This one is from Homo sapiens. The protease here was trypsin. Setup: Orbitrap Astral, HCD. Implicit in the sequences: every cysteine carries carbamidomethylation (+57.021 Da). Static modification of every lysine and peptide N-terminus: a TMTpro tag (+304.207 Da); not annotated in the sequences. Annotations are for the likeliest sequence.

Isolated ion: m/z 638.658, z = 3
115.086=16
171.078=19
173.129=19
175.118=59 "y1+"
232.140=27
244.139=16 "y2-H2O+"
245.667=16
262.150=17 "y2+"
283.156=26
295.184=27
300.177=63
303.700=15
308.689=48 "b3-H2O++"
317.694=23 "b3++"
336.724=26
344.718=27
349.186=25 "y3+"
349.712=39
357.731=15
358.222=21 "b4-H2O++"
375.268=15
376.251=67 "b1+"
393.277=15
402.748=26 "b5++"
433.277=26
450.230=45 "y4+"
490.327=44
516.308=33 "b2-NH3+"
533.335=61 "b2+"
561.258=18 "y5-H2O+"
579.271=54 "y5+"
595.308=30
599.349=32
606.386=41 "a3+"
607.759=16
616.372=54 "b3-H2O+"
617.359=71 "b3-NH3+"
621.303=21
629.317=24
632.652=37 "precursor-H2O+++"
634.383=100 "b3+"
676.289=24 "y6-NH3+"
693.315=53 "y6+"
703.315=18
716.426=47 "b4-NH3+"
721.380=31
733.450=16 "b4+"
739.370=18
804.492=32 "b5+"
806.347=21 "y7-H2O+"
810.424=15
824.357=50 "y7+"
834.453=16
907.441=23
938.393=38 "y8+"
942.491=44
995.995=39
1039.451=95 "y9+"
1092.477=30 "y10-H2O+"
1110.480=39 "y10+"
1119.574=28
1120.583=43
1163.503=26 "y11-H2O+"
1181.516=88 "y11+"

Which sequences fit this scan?
AR[Deamidated]TVAATNMNETSSR
Probability: 90%

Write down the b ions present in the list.
b1, b2, b3, b4 and b5.

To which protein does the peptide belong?
Kinesin-like protein KIF1C (KIF1C, O43896), residues 202 to 216; number of other genes with the same peptide: 2.

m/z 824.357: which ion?
The peak at m/z 824.357 is the ion y7+, which here means the last 7 residues (MNETSSR), charge 1+.

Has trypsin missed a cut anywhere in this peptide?
Zero.